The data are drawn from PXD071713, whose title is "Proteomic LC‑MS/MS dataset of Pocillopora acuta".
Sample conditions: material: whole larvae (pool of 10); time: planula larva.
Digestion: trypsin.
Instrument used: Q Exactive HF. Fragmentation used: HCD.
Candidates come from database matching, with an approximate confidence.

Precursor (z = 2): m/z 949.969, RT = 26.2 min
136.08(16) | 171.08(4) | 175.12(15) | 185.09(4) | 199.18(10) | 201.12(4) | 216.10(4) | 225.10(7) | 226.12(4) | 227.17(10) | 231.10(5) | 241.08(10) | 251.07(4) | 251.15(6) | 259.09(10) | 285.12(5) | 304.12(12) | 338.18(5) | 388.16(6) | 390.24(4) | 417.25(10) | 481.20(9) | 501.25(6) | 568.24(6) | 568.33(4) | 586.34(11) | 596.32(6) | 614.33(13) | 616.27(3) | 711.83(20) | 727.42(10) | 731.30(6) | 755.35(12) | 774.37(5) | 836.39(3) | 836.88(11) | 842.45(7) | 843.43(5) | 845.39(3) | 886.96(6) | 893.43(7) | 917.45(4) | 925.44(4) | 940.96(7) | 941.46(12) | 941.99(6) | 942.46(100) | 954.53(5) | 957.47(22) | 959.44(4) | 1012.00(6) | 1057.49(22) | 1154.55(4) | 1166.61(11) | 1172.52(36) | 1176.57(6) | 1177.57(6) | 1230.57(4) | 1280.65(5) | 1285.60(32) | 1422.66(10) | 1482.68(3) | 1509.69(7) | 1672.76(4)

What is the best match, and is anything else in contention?
ILYSHLDDPANQDIER
Assignment confidence: firm, 99%

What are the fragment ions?
136.08	imm. Y
175.12	y1
199.18	a2
225.10	internal SH
227.17	b2
251.15	internal HL
338.18	internal SHL
388.16	internal YSH
390.24	b3
417.25	y3
481.20	internal HLDD
501.25	internal LYSH
596.32	b5-H2O
614.33	b5
711.83	y12++
727.42	b6
755.35	y13++
774.37	y6
836.88	y14++
842.45	b7
893.43	y15++
925.44	y8-NH3
940.96	precursor-H2O++
941.46	precursor-NH3++
942.46	y8
957.47	b8
1057.49	y9
1172.52	y10
1285.60	y11
1422.66	y12
1482.68	b13
1509.69	y13
1672.76	y14

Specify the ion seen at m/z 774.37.
m/z 774.37 is due to y6, that is, the last 6 residues (NQDIER), charge 1+.

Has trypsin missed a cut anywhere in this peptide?
There are none.

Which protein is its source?
Aconitate hydratase, mitochondrial (pdam_00012716, A0A3M6UMV8, Pocillopora damicornis), residues 70 to 85 (not unique: other genes encoding it, 1).

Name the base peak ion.
Assignment for m/z 942.46: y8, i.e. the last 8 residues (PANQDIER), charge 1+.